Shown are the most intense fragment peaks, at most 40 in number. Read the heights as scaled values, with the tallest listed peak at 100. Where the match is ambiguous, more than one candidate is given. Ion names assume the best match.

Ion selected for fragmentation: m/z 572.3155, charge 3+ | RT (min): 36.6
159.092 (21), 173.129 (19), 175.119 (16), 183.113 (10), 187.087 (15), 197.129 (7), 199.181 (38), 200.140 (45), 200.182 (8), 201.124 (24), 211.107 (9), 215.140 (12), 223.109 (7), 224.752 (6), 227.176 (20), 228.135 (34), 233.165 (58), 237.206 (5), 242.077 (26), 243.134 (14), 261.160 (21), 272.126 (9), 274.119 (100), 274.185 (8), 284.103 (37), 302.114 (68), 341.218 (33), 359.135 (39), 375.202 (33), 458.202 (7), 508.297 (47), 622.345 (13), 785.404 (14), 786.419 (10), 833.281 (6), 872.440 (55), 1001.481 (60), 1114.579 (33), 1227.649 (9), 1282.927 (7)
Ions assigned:
  175.119 y1
  274.185 y2
  508.297 y4
  622.345 y5
  785.404 y6
  872.440 y7
  1001.481 y8
  1114.579 y9
  1227.649 y10
  261.160 b2
  375.202 b3
  233.165 a2
  341.218 internal LNL
Hits:
1. FLNLLIESYNPHVR 99%
Modifications: none | Share of listed intensity explained: 40% | Cleavages seen: 11 of 13 | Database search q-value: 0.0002 | Order not fixed by the main ion series: F1-L2, P11-H12

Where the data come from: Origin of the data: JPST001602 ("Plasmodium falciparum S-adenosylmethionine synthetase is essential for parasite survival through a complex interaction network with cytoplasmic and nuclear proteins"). Experimental condition: organism: Plasmodium falciparum; strain: NF54; extract: streptavidin pull-down of biotinylated proteins; method: nanoLC-MS/MS Orbitrap Exploris 480 DDA positive mode. The digesting enzyme was trypsin. Fragmentation type: HCD.